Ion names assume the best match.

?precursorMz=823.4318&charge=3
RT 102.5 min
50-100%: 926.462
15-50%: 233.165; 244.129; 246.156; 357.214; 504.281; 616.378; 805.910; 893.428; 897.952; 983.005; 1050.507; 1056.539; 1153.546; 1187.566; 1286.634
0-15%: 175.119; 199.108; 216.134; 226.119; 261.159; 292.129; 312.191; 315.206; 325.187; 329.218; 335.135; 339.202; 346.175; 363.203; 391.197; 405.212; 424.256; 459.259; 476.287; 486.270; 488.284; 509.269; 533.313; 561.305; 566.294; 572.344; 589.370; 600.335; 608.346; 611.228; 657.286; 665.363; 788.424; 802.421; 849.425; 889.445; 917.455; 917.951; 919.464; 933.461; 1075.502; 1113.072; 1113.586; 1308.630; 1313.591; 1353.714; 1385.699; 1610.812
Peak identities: 175.119 = y1 +R, 246.156 = y2 +A, 488.284 = y4 +LE, 616.378 = y5 +K, 788.424 = y7 +GD, 919.464 = y8 +M, 1050.507 = y9 +M, 1187.566 = y10 +H, 1286.634 = y11 +V, 1385.699 = y12 +V, 1610.812 = y14 +PQ, 805.910 = y14(2+), 849.425 = y15(2+) +S, 897.952 = y16(2+) +P, 926.462 = y17(2+) +G, 983.005 = y18(2+) +I, 1056.539 = y19(2+) +F, 1113.072 = y20(2+) +I, 244.129 = b3 +SGV, 357.214 = b4 +I, 504.281 = b5 +F, 889.445 = y16-17(2+), 917.455 = y17-18(2+), 226.119 = b3-18, 339.202 = b4-18, 486.270 = b5-18, 917.951 = b18-18(2+), 216.134 = a3, 329.218 = a4, 476.287 = a5, 233.165 = internal-IF-28, 261.159 = internal-IF, 325.187 = internal-PQV, 424.256 = internal-PQVV, 509.269 = internal-PSPQV
Suggested sequence: SGVIFIGPSPQVVHMMGDKLEAR
Est. probability: 99%
PTMs: none | Formula: C109H178N30O31S2 | Monoisotopic mass: 2467.2716 Da | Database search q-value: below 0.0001 | Precursor neutral mass: 2467.274 Da

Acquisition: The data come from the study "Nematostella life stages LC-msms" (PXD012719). Sampled organism(s): Nematostella vectensis. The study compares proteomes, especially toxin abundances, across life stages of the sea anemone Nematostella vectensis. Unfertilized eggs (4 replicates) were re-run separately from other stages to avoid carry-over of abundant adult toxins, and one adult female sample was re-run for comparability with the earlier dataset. Proteins were proteolysed with trypsin. Fragmentation was carried out by HCD, with Q Exactive as the instrument.